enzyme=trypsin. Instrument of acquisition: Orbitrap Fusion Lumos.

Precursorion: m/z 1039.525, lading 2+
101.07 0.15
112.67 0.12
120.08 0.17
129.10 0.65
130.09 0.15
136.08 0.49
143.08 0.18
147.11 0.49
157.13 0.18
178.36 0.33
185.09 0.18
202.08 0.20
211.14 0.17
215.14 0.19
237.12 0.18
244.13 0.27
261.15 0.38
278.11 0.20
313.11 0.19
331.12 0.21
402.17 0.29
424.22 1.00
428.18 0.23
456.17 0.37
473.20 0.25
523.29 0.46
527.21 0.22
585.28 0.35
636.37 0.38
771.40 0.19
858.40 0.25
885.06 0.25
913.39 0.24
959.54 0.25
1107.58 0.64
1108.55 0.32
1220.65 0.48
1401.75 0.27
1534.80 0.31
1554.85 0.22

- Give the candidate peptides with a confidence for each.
  AATDNASNLIDDLQLVYNK
P(correct): 0.99

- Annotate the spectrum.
  imm. Q at 101.07 | y1-H2O at 129.10 | y1-NH3 at 130.09 | imm. Y at 136.08 | b2 at 143.08 | y1 at 147.11 | internal SN at 202.08 | b3 at 244.13 | y2 at 261.15 | internal YN at 278.11 | internal TDN at 331.12 | internal ATDN at 402.17 | y3 at 424.22 | b5-NH3 at 456.17 | b5 at 473.20 | y4 at 523.29 | b6-NH3 at 527.21 | y5 at 636.37 | b9 at 858.40 | y9 at 1107.58 | y10 at 1220.65 | y13 at 1534.80

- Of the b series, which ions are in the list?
  b2, b3, b5 and b9.

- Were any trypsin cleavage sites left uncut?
  No missed sites.